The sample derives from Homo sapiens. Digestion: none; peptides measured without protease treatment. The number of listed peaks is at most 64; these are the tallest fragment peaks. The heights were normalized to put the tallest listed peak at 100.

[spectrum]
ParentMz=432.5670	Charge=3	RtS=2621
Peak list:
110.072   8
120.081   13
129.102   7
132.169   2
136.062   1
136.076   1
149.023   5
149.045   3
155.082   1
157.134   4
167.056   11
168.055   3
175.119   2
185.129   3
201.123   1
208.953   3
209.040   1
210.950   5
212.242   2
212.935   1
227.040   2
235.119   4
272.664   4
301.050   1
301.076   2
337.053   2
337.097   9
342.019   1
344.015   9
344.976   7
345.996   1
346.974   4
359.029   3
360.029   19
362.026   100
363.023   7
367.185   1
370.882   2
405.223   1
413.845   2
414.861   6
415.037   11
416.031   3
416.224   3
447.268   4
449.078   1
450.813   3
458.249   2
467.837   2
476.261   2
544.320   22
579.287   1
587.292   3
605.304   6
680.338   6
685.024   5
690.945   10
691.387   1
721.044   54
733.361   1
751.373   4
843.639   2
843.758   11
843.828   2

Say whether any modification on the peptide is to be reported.
Nope.

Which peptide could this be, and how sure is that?
#1 HPGIAEFPSRGK (confidence 99%)

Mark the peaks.
- 110.072: imm(H)
- 120.081: imm(F)
- 129.102: y1-H2O
- 235.119: b2
- 272.664: y5^2
- 405.223: b4
- 447.268: y4
- 458.249: b5-H2O
- 476.261: b5
- 544.320: y5
- 587.292: b6-H2O
- 605.304: b6
- 691.387: y6

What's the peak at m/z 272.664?
Identity of m/z 272.664: y5^2 - the last 5 residues (PSRGK), charge 2+.